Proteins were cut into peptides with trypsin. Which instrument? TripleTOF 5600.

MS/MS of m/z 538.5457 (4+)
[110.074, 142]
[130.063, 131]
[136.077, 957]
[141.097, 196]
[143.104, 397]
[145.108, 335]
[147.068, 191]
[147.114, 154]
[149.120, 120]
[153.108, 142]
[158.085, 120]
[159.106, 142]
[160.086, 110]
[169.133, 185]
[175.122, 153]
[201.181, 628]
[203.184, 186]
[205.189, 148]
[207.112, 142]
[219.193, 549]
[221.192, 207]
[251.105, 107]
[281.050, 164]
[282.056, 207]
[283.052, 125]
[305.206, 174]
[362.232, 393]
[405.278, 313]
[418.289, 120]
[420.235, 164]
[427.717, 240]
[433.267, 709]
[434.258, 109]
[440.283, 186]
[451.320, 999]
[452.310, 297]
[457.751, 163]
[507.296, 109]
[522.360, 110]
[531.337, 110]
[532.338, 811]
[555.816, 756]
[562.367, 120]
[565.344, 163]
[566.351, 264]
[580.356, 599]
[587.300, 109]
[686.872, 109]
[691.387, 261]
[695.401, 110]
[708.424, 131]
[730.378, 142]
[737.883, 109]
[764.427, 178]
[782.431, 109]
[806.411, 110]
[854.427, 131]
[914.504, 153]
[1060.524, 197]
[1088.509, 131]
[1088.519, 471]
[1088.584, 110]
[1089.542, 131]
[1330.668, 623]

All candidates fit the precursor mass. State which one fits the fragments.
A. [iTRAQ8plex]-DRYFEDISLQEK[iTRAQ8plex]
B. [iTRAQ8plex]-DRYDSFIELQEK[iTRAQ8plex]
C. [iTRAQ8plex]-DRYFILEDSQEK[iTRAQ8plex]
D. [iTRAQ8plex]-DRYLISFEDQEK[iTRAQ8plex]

B ([iTRAQ8plex]-DRYDSFIELQEK[iTRAQ8plex]).

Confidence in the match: confident, 99%
Peak identities:
451.32 y1
580.36 y2
708.42 y3
420.24 b1
854.43 b4
427.72 b4(2+)
1088.52 b6
1330.67 b8
691.39 y3-17
136.08 imm. Y